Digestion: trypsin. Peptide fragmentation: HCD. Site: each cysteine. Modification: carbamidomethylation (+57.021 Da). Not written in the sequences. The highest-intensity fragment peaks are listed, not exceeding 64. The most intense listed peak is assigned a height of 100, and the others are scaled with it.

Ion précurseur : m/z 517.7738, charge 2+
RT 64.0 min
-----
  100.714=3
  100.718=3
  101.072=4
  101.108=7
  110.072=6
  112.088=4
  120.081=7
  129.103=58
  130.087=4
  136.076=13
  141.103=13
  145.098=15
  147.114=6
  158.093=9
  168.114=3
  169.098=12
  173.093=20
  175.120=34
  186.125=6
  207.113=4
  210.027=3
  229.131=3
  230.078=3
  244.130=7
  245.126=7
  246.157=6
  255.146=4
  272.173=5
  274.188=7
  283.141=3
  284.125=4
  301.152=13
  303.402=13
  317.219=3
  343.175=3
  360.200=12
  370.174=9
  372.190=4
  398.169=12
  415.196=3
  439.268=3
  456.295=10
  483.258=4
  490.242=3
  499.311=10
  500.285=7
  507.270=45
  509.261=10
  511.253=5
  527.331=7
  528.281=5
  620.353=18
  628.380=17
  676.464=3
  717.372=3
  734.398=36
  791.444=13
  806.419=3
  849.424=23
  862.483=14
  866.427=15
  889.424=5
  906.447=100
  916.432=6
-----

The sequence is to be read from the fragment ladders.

The 2+ precursor at m/z 517.7738 corresponds to a neutral mass of 1033.533 Da.

y ions read from the C-terminal end; the starting point is water plus a proton (19.018):
y1 175.120: +156.102 = R
y2 246.157: +71.037 = A
y3 360.200: +114.043 = N
y4 507.270: +147.070 = F
y5 620.353: +113.083 = L/I
y6 734.398: +114.045 = N
y7 849.424: +115.026 = D
y8 906.447: +57.023 = G
How far from the last y ion to MH+? 128.09 = K

Reading from the N-terminal end, the b series starts at a proton (1.007):
b2 186.125: +185.118 = a gap that could be G + K
b3 301.152: +115.027 = D
b4 415.196: +114.044 = N
b5 528.281: +113.085 = L/I

Peptide: KGDNIFNAR | calculated mass: 1033.530 Da. Note that the steps do not separate L from I.

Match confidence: 0.99
Identified fragments:
175.120: y1
246.157: y2
360.200: y3
507.270: y4
620.353: y5
734.398: y6
849.424: y7
906.447: y8
186.125: b2
301.152: b3
415.196: b4
528.281: b5
158.093: y1-17
229.131: y2-17
343.175: y3-17
490.242: y4-17
717.372: y6-17
889.424: y8-17
168.114: b2-18
169.098: b2-17
283.141: b3-18
284.125: b3-17
398.169: b4-17
511.253: b5-17
101.108: a1
500.285: a5
509.261: prec-17^2
230.078: DN internal
112.088: imm(R-17)
120.081: imm(F)